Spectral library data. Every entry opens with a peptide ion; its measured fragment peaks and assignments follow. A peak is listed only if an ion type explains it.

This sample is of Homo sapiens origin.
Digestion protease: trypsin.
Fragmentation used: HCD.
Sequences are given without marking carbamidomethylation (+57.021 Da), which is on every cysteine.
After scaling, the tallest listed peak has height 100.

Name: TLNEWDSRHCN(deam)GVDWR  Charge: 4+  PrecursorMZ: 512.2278
102.06	41	imm E
110.07	36	imm H
133.04	6	imm C(cam)
159.09	19	imm W
175.12	13	y1
187.14	100	a2
197.13	7	b2-H2O
215.14	27	b2
361.20	61	y2
611.25	12	y14^3+
632.31	23	y5
644.28	12	y10^2+
701.79	12	y11^2+
794.83	18	y12^2+
859.36	6	y13^2+
Conf.: very high, 99%

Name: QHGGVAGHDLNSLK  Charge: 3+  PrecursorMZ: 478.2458
110.07	100	imm H
129.10	55	y1-H2O
130.09	64	y1-NH3
147.11	64	y1
195.09	16	internal HG
214.12	15	internal GGV
248.11	64	b2-H2O
249.10	100	b2-NH3
253.09	17	internal HD
260.20	16	y2
266.12	15	b2
306.12	20	b3-NH3
310.11	13	internal GHD
315.16	11	internal LNS
347.23	18	y3
362.16	12	b4-H2O
363.14	35	b4-NH3
381.15	14	internal AGHD
413.72	69	y7^2+
421.19	47	b9-H2O^2+
421.68	51	b9-NH3^2+
430.19	12	b9^2+
433.23	18	y8-H2O^2+
442.23	25	y8^2+
461.22	26	b5-H2O
461.27	11	y4
462.21	40	b5-NH3
472.24	30	precursor-H2O^3+
472.57	45	precursor-NH3^3+
532.26	14	b6-H2O
533.25	25	b6-NH3
534.75	22	b11-H2O^2+
535.25	35	b11-NH3^2+
574.35	43	y5
578.27	14	b12-H2O^2+
578.76	17	b12-NH3^2+
584.31	31	y12^2+
589.28	30	b7-H2O
590.27	22	b7-NH3
689.38	94	y6
826.44	12	y7
883.46	24	y8
954.50	13	y9
Conf.: very high, 99%